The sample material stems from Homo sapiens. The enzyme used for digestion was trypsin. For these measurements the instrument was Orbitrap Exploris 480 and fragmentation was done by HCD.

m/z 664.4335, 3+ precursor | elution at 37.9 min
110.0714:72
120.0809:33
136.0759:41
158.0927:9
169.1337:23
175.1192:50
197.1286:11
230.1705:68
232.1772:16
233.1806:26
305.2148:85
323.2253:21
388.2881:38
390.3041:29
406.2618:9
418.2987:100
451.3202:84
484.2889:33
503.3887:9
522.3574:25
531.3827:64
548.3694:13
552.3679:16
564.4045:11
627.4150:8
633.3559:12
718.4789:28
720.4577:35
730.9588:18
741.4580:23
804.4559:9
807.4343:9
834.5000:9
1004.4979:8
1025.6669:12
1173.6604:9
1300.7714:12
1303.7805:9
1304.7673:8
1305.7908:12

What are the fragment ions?
451.3202: y(1) +K[TMTpro], 552.3679: y(2) +T, 720.4577: y(4) +PA, 834.5000: y(5) +N, 730.9588: y(8)(2+) +PPK[TMTpro], 418.2987: b(1) +[TMTpro]-L, 531.3827: b(2) +L, 627.4150: b(6)-18(2+), 390.3041: a(1), 503.3887: a(2), 741.4580: int. PPK[TMTpro]N, 305.2148: tag ion

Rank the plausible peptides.
[TMTpro]-LLPPK[TMTpro]NPATK[TMTpro] [0.99]

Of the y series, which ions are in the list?
y1, y2, y4, y5 and y8.

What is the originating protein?
Copine-3 (CPNE3, O75131), residues 524 to 533.